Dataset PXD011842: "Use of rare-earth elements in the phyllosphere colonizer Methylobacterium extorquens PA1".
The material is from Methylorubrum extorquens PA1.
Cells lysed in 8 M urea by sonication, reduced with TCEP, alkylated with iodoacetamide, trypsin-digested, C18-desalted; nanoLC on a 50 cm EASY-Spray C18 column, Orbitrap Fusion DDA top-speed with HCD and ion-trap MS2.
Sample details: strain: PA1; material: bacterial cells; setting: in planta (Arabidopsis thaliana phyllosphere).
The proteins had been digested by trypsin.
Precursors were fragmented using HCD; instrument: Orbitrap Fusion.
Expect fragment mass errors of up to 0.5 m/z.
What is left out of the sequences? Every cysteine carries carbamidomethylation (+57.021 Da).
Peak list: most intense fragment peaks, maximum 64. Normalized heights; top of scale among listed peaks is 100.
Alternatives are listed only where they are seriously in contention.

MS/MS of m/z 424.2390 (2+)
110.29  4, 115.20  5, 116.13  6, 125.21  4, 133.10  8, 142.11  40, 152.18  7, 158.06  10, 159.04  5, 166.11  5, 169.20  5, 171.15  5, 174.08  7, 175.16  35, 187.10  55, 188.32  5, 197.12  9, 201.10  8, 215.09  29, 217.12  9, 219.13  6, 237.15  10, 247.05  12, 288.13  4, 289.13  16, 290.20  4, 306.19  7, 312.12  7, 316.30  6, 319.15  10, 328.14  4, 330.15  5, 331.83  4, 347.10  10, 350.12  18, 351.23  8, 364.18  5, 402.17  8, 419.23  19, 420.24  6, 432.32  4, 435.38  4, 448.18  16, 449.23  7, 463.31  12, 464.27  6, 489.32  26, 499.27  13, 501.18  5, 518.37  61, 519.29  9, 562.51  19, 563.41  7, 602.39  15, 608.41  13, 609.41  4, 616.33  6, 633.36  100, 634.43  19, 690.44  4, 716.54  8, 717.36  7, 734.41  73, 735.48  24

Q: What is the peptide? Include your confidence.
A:
  ITDVLMR: almost certain

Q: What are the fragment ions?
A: 158.06 -> y1-NH3, 175.16 -> y1, 187.10 -> a2, 197.12 -> b2-H2O, 215.09 -> b2, 288.13 -> y2-H2O, 289.13 -> y2-NH3, 306.19 -> y2, 312.12 -> b3-H2O, 330.15 -> b3, 402.17 -> y3-NH3, 419.23 -> y3, 420.24 -> y3 isotope, 518.37 -> y4, 519.29 -> y4 isotope, 616.33 -> y5-NH3, 633.36 -> y5, 634.43 -> y5 isotope, 734.41 -> y6, 735.48 -> y6 isotope

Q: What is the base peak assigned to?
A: The ion y5 accounts for m/z 633.36: the last 5 residues (DVLMR), charge 1+.

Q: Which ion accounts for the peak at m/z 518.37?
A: The ion y4 accounts for m/z 518.37: the last 4 residues (VLMR), charge 1+.